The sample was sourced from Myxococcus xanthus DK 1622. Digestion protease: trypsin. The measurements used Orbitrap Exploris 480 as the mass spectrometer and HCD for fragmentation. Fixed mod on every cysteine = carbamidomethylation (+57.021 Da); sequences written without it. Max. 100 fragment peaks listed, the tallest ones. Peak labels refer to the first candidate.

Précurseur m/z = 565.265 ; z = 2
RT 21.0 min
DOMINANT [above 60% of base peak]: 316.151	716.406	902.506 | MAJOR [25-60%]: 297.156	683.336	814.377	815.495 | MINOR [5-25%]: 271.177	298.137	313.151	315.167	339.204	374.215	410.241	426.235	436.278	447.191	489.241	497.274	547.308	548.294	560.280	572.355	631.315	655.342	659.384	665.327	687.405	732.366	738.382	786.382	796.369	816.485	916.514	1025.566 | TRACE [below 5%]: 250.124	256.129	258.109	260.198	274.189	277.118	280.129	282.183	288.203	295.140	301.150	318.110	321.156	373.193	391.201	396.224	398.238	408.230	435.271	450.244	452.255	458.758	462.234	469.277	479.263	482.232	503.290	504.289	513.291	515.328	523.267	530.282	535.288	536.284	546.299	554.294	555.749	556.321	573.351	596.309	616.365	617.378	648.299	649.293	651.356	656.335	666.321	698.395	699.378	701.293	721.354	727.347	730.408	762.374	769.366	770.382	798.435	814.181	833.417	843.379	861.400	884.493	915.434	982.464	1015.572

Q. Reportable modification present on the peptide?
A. None.

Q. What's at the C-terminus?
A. E (glutamate).

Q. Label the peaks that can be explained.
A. 316.15 (y3+) | 447.19 (y4+) | 313.15 (b3+) | 426.24 (b4+) | 497.27 (b5+) | 554.29 (b6+) | 683.34 (b7+) | 814.38 (b8+) | 982.46 (b10+) | 298.14 (y3-H2O+) | 295.14 (b3-H2O+) | 479.26 (b5-H2O+) | 536.28 (b6-H2O+) | 665.33 (b7-H2O+) | 796.37 (b8-H2O+) | 398.24 (a4+) | 469.28 (a5+) | 655.34 (a7+) | 786.38 (a8+) | 258.11 (int AGE) | 318.11 (int GEM) | 339.20 (int PQL) | 410.24 (int PQLA) | 596.31 (int PQLAGE)

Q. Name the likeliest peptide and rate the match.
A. SPQLAGEMPAE 0.99

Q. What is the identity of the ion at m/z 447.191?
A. Peak m/z 447.191 -> y4+: the last 4 residues (MPAE), charge 1+.

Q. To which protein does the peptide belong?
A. Phosphoribosyl transferase domain protein (MXAN_1075, Q1DDD8), residues 154 to 164.

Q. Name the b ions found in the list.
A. b3, b4, b5, b6, b7, b8 and b10.

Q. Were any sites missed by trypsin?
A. It has none.